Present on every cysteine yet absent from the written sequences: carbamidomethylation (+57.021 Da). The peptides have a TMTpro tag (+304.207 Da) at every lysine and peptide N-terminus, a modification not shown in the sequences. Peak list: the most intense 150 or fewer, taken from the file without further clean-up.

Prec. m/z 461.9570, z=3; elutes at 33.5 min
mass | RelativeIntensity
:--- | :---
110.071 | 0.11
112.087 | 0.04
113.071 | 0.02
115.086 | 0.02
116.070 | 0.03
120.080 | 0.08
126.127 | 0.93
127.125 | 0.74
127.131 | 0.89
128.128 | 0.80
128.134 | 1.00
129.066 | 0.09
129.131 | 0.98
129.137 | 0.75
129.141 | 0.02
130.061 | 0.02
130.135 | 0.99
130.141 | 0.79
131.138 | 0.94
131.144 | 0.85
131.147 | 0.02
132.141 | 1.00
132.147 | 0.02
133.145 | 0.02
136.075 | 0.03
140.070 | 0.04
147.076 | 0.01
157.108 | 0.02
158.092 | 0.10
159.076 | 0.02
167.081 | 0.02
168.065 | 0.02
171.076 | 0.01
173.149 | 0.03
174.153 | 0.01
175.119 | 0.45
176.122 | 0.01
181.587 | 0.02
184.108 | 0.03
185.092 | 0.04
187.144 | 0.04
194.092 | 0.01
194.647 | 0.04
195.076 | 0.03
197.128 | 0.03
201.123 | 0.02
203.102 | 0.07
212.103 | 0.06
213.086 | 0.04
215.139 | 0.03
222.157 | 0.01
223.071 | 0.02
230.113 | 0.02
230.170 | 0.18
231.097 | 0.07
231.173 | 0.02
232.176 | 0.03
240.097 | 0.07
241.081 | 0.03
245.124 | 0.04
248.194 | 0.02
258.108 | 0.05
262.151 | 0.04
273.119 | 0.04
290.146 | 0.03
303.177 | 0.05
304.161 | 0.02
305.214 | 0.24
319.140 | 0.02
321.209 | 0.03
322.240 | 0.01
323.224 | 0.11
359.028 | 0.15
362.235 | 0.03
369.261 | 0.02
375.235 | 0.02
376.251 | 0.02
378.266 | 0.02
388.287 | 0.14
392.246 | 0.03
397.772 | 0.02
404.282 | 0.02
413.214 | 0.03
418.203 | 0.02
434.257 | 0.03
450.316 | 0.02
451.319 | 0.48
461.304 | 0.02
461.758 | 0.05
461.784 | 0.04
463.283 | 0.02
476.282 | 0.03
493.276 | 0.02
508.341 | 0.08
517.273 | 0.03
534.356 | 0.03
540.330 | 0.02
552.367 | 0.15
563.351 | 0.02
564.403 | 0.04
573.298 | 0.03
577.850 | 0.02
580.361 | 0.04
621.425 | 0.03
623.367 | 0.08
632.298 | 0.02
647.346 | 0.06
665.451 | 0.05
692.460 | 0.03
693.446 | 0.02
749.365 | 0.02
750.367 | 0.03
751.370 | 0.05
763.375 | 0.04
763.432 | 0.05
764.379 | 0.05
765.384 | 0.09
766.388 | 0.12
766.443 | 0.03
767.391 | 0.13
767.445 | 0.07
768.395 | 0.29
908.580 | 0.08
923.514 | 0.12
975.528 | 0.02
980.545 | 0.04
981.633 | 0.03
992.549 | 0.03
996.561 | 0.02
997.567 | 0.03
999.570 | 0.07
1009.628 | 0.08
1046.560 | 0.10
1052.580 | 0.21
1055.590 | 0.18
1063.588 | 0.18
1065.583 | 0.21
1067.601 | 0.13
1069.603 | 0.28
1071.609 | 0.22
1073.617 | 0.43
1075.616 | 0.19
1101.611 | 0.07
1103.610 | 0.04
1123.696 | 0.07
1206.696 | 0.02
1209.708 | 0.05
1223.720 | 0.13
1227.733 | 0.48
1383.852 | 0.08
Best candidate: KGNTLSR, 90%
Bond coverage: 6 of 6
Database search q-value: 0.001
Fragment assignments: 112.087 = Imm-R-NH3; 126.127 = reporter ion; 127.125 = reporter ion; 127.131 = reporter ion; 128.128 = reporter ion; 128.134 = reporter ion; 129.131 = reporter ion; 129.137 = reporter ion; 129.141 = reporter ion; 130.135 = reporter ion; 130.141 = reporter ion; 131.138 = reporter ion; 131.144 = reporter ion; 131.147 = reporter ion; 132.141 = reporter ion; 132.147 = reporter ion; 133.145 = reporter ion; 157.108 = y1-H2O; 158.092 = y1-NH3; 175.119 = y1; 176.122 = y1 isotope; 245.124 = y2-NH3; 262.151 = y2; 305.214 = intact tag; 369.261 = b1++; 375.235 = y3; 397.772 = b2++; 476.282 = y4; 573.298 = y5-NH3; 647.346 = y6; 908.580 = b3; 981.633 = a4; 1009.628 = b4; 1383.852 = parent

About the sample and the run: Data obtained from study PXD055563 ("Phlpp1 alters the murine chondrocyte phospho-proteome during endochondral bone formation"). The sample was prepared from Mus musculus. Recorded for this sample: material: chondrocytes; extract: total protein (unenriched); fraction: 02. Protein cleavage by trypsin. Measurements were performed with Orbitrap Fusion Lumos as the instrument.